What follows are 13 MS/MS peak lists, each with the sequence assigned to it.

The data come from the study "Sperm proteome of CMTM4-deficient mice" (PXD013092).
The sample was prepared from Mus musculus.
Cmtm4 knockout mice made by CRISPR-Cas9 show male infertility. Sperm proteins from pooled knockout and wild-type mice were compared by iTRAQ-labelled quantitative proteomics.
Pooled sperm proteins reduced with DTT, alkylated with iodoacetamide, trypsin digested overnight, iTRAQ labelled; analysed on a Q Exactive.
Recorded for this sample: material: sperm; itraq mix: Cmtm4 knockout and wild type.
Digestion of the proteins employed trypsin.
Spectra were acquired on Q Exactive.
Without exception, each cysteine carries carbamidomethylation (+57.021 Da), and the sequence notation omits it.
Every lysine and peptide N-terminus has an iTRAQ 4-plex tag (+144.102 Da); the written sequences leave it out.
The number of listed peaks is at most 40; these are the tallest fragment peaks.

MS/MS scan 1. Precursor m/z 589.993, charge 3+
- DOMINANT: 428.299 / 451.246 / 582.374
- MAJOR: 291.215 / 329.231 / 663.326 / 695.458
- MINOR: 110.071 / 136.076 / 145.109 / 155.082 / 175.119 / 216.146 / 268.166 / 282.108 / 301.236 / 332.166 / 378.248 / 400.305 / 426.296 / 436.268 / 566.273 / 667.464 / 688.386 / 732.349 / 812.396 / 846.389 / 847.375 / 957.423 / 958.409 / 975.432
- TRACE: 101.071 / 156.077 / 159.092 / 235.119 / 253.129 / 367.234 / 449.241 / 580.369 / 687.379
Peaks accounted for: 101.071 -> imm. Q | 145.109 -> tag ion | 155.082 -> internal-PG | 216.146 -> b1 | 268.166 -> internal-PGI | 282.108 -> internal-S[Dehydrated]PD | 291.215 -> y1 | 301.236 -> a2 | 329.231 -> b2 | 332.166 -> y4++ | 367.234 -> internal-IVPG | 400.305 -> a3 | 428.299 -> b3 | 451.246 -> y2 | 566.273 -> y3 | 582.374 -> b5 | 663.326 -> y4 | 667.464 -> a6 | 695.458 -> b6 | 732.349 -> y5 | 846.389 -> y6 | 957.423 -> y7-NH3
Rank 1: AIVPGIVQNS[Dehydrated]PDCK, probability 90%
Modifications: dehydration on S10 | Monoisotopic mass: 1766.9593 Da | Measured neutral mass: 1766.957 Da | Order not shown by the fragments: P4-G5, V7-Q8

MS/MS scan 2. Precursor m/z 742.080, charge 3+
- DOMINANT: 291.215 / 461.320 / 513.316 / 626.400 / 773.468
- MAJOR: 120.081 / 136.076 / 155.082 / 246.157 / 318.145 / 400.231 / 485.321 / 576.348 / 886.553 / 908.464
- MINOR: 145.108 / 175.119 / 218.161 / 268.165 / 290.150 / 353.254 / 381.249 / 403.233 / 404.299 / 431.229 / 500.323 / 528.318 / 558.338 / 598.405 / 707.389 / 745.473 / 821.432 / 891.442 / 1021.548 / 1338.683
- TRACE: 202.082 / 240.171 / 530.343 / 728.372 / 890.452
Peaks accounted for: 120.081 -> imm. F | 136.076 -> imm. Y | 145.108 -> tag ion | 155.082 -> internal-PG | 202.082 -> internal-SN | 218.161 -> a1 | 246.157 -> b1 | 268.165 -> internal-PGI | 291.215 -> y1 | 318.145 -> internal-PGY | 381.249 -> internal-PGII | 400.231 -> b3 | 404.299 -> y2 | 431.229 -> internal-IPGY | 461.320 -> y3 | 485.321 -> a4 | 513.316 -> b4 | 528.318 -> internal-PGIIF | 558.338 -> y4-H2O | 576.348 -> y4 | 598.405 -> a5 | 626.400 -> b5 | 707.389 -> y5 | 745.473 -> a6 | 773.468 -> b6 | 821.432 -> y6 | 886.553 -> b7 | 890.452 -> y7-H2O | 891.442 -> y7-NH3 | 908.464 -> y7 | 1021.548 -> y8 | 1338.683 -> y11
Rank 1: TPGIIFIPGYLSNMN[Deamidated]GIK, probability 99%
Modifications: deamidation on N15 | Monoisotopic mass: 2223.2217 Da | Measured neutral mass: 2223.218 Da | Order not shown by the fragments: P2-G3, P8-Y10

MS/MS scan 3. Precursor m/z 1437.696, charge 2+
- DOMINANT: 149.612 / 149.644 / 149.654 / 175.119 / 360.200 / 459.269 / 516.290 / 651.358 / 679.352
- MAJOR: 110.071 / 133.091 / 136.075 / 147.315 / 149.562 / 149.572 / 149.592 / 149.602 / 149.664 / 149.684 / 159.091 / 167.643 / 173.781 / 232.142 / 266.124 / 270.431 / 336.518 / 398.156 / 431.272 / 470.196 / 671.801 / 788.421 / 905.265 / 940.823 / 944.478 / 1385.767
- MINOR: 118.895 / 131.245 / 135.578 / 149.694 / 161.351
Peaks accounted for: 110.071 -> imm. H | 136.075 -> imm. Y | 159.091 -> imm. W | 175.119 -> y1 | 232.142 -> b1 | 266.124 -> internal-HQ | 360.200 -> b2 | 431.272 -> a3 | 459.269 -> b3 | 516.290 -> b4 | 651.358 -> a5 | 679.352 -> b5 | 944.478 -> b7
Rank 1: SQVGYHQVGVETYGGGIWSTWFDR as its M+1 isotope, probability 90%
Modifications: only the fixed ones | Monoisotopic mass: 2872.3691 Da | Measured neutral mass: 2873.377 Da (M+1 peak) | Order not shown by the fragments: H6-Q7, V8-D23

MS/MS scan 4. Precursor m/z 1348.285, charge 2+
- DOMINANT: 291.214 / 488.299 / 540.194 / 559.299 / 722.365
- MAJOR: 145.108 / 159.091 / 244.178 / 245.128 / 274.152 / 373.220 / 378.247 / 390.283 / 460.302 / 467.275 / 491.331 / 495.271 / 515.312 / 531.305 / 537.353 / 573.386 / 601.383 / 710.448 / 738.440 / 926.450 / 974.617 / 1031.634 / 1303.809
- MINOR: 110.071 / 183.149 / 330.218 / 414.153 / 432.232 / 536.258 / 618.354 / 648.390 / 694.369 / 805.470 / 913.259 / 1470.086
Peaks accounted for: 110.071 -> imm. H | 145.108 -> tag ion | 244.178 -> b1 | 291.214 -> y1 | 390.283 -> y2 | 460.302 -> a3 | 488.299 -> b3 | 495.271 -> internal-PFIH | 537.353 -> y3 | 573.386 -> a4 | 601.383 -> b4 | 648.390 -> y4-NH3 | 710.448 -> a5 | 738.440 -> b5 | 974.617 -> y7 | 1031.634 -> y8
Rank 1: VPFIHVGNQVVSELGPIVQFVK as its M+1 isotope, probability 90%
Modifications: only the fixed ones | Monoisotopic mass: 2693.5512 Da | Measured neutral mass: 2694.555 Da (M+1 peak) | Order not shown by the fragments: P2-F3, V6-L14, P16-Q19

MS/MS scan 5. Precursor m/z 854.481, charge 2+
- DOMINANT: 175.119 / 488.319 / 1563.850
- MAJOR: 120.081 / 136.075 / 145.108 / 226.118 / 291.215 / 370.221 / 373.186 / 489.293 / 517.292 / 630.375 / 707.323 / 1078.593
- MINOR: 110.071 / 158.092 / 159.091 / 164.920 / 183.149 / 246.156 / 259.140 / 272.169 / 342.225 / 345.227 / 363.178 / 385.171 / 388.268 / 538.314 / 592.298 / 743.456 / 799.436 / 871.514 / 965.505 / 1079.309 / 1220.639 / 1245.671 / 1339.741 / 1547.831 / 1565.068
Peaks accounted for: 120.081 -> imm. F | 145.108 -> tag ion | 158.092 -> y1-NH3 | 175.119 -> y1 | 259.140 -> y2-NH3 | 342.225 -> a2 | 370.221 -> b2 | 488.319 -> y4 | 489.293 -> a3 | 517.292 -> b3 | 630.375 -> b4 | 743.456 -> b5 | 871.514 -> b6 | 965.505 -> y8 | 1078.593 -> y9 | 1220.639 -> b9
Rank 1: PQFLLQFSDVLTR, probability 99%
Modifications: only the fixed ones | Monoisotopic mass: 1706.9477 Da | Measured neutral mass: 1706.947 Da | Order not shown by the fragments: P1-Q2, F7-D9, V10-T12

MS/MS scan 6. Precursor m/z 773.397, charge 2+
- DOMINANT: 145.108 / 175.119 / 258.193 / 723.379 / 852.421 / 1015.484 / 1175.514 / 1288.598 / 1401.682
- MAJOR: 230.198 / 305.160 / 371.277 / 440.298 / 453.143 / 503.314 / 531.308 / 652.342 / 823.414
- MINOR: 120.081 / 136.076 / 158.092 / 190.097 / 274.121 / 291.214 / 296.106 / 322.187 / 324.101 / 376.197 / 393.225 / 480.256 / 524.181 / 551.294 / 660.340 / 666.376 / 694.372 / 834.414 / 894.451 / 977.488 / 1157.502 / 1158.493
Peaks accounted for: 120.081 -> imm. F | 136.076 -> imm. Y | 145.108 -> tag ion | 158.092 -> y1-NH3 | 175.119 -> y1 | 230.198 -> a1 | 258.193 -> b1 | 274.121 -> internal-LC | 296.106 -> internal-CY-CO | 305.160 -> y2-NH3 | 322.187 -> y2 | 324.101 -> internal-CY | 371.277 -> b2 | 376.197 -> y3-NH3 | 393.225 -> y3 | 453.143 -> internal-CYE | 480.256 -> y4 | 503.314 -> a3 | 524.181 -> internal-CYEA | 531.308 -> b3 | 551.294 -> y5 | 652.342 -> y6 | 666.376 -> a4 | 694.372 -> b4 | 723.379 -> y7 | 823.414 -> b5 | 834.414 -> y8-H2O | 852.421 -> y8 | 894.451 -> b6 | 977.488 -> b7-H2O | 1015.484 -> y9 | 1157.502 -> y10-H2O | 1158.493 -> y10-NH3 | 1175.514 -> y10 | 1288.598 -> y11
Rank 1: LLCYEATASAFR, probability 99%
Modifications: only the fixed ones | Monoisotopic mass: 1544.7779 Da | Measured neutral mass: 1544.779 Da | Order not shown by the fragments: none

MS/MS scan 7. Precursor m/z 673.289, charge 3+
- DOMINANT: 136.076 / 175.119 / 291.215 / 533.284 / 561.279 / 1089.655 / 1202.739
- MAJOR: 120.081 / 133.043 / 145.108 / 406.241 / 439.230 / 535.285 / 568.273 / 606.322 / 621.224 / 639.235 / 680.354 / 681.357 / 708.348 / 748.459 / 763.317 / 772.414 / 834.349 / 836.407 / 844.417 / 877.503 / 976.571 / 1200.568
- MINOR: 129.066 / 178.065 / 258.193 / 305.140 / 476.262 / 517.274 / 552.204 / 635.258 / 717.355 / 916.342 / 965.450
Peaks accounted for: 133.043 -> imm. C(cam) | 136.076 -> imm. Y | 145.108 -> tag ion | 175.119 -> y1 | 305.140 -> b1 | 439.230 -> y3 | 552.204 -> b3 | 568.273 -> y4 | 621.224 -> b4-H2O | 639.235 -> b4 | 681.357 -> y5 | 844.417 -> y6 | 916.342 -> b6
Rank 1: CSCSYNEQYLETYR as its M+1 isotope, probability 98%
Modifications: only the fixed ones | Monoisotopic mass: 2015.8475 Da | Measured neutral mass: 2016.845 Da (M+1 peak) | Order not shown by the fragments: S2-C3, Y5-N6, E7-Q8, T12-Y13

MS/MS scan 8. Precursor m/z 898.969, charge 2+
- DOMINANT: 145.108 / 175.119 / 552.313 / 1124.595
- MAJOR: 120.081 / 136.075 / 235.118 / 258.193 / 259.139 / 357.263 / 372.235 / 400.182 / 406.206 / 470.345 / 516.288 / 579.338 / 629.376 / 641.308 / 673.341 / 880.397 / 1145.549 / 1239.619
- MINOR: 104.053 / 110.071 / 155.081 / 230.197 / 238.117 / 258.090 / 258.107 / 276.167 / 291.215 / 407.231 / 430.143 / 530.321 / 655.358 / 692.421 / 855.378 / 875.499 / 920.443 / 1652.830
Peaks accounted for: 136.075 -> imm. Y | 145.108 -> tag ion | 175.119 -> y1 | 230.197 -> a1 | 258.193 -> b1 | 259.139 -> y2-NH3 | 276.167 -> y2 | 372.235 -> b2 | 530.321 -> a3 | 552.313 -> y4 | 673.341 -> b4 | 1124.595 -> y10 | 1239.619 -> y11
Rank 1: LNWN[Deamidated]SLGISDYITR, probability 99%
Modifications: deamidation on N4 | Monoisotopic mass: 1795.9226 Da | Measured neutral mass: 1795.923 Da | Order not shown by the fragments: S5-D10, Y11-I12

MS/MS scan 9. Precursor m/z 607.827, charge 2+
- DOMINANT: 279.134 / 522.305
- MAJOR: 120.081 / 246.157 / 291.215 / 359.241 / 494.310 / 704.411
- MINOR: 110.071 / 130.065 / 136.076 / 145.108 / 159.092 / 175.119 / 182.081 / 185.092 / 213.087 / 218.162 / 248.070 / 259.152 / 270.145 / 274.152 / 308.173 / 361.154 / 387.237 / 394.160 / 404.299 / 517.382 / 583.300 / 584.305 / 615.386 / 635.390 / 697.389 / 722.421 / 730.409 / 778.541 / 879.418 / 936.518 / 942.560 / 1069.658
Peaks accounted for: 136.076 -> imm. Y | 145.108 -> tag ion | 182.081 -> y1 | 185.092 -> internal-DP-CO | 213.087 -> internal-DP | 218.162 -> a1 | 246.157 -> b1 | 279.134 -> y2 | 359.241 -> b2 | 394.160 -> y3 | 494.310 -> a3 | 522.305 -> b3 | 635.390 -> b4 | 704.411 -> b5-H2O | 722.421 -> b5 | 936.518 -> b7
Rank 1: TLYLSVDPY, probability 99%
Modifications: only the fixed ones | Monoisotopic mass: 1213.6352 Da | Measured neutral mass: 1213.639 Da | Order not shown by the fragments: none

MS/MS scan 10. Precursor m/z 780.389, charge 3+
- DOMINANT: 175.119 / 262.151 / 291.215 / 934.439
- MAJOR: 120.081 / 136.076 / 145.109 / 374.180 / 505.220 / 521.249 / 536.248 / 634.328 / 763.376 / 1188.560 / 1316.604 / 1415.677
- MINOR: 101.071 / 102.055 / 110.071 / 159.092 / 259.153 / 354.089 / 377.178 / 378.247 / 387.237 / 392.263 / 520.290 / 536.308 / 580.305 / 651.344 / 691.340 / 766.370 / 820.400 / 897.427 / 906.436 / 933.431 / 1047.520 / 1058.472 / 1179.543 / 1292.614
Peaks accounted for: 101.071 -> imm. Q | 102.055 -> imm. E | 120.081 -> imm. F | 145.109 -> tag ion | 175.119 -> y1 | 259.153 -> b2 | 262.151 -> y2 | 374.180 -> b3 | 377.178 -> y3 | 521.249 -> b4 | 634.328 -> b5 | 691.340 -> y6 | 763.376 -> b6 | 820.400 -> b7 | 934.439 -> b8 | 1047.520 -> b9 | 1179.543 -> y11 | 1292.614 -> y12
Rank 1: GGDFLEGNIITGAQMSQVN[Deamidated]SR, probability 99%
Modifications: deamidation on N19 | Monoisotopic mass: 2338.1345 Da | Measured neutral mass: 2338.145 Da | Order not shown by the fragments: G1-G2, T11-M15, S16-V18

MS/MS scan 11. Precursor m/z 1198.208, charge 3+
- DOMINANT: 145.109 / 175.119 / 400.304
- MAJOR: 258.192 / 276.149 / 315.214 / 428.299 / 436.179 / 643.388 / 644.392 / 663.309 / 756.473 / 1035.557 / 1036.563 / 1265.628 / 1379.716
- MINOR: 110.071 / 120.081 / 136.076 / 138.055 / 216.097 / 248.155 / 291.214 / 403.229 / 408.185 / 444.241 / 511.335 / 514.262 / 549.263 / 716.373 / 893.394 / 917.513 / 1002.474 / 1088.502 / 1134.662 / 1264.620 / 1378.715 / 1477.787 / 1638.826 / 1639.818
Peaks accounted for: 120.081 -> imm. F | 145.109 -> tag ion | 175.119 -> y1 | 248.155 -> a1 | 276.149 -> b1 | 403.229 -> y3 | 408.185 -> a2 | 436.179 -> b2 | 514.262 -> y4-H2O | 549.263 -> b3 | 663.309 -> b4 | 716.373 -> y11-H2O++ | 893.394 -> b6
Rank 1: MCINTEWGAFGDDGSLEDIRTEFDRELDR as its M+1 isotope, probability 90%
Modifications: only the fixed ones | Monoisotopic mass: 3590.6164 Da | Measured neutral mass: 3591.602 Da (M+1 peak) | Order not shown by the fragments: T5-E6, W7-E26, L27-D28

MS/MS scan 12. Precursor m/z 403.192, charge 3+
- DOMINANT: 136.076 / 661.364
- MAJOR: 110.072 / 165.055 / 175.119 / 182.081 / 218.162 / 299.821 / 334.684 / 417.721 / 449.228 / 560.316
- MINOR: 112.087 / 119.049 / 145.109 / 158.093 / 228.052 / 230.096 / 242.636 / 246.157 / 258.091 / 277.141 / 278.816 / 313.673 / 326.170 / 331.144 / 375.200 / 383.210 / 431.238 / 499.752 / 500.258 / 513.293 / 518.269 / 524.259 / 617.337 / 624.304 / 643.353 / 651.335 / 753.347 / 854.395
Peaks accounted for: 110.072 -> imm. H | 112.087 -> imm. R-NH3 | 136.076 -> imm. Y | 145.109 -> tag ion | 182.081 -> y1 | 218.162 -> a1 | 246.157 -> b1 | 326.170 -> b4-NH3++ | 334.684 -> b4++ | 375.200 -> b2 | 383.210 -> b5++ | 651.335 -> b4-NH3
Rank 1: TEHRPCTY, probability 98%
Modifications: only the fixed ones | Monoisotopic mass: 1206.5573 Da | Measured neutral mass: 1206.554 Da | Order not shown by the fragments: H3-R4, C6-T7

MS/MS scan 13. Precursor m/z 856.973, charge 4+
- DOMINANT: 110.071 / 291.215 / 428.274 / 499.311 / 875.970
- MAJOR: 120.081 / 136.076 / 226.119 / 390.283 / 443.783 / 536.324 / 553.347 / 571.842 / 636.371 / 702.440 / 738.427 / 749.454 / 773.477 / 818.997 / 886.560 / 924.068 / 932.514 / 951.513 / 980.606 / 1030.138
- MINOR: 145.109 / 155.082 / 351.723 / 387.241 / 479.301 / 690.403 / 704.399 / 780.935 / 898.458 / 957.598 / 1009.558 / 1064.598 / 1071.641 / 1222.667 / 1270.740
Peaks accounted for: 110.071 -> imm. H | 145.109 -> tag ion | 155.082 -> internal-PG | 226.119 -> internal-PGA | 291.215 -> y1 | 351.723 -> b4++ | 387.241 -> b5++ | 428.274 -> y2 | 443.783 -> b6++ | 479.301 -> b7++ | 499.311 -> y3 | 536.324 -> b8++ | 571.842 -> b9++ | 636.371 -> y4 | 702.440 -> b4 | 704.399 -> b12++ | 749.454 -> y5 | 773.477 -> b5 | 780.935 -> y14++ | 875.970 -> b15++ | 886.560 -> b6 | 932.514 -> b16++ | 951.513 -> y7 | 957.598 -> b7 | 1009.558 -> b18++ | 1064.598 -> y8 | 1071.641 -> b8 | 1222.667 -> y10 | 1270.740 -> b11
Rank 1: KVADALANAAGHLDDLPGALSALSDLHAHK as its M+1 isotope, probability 99%
Modifications: only the fixed ones | Monoisotopic mass: 3422.8636 Da | Measured neutral mass: 3423.863 Da (M+1 peak) | Order not shown by the fragments: K1-D4, A10-G11, L13-D15, P17-G18, A19-L20, S21-A22, S24-D25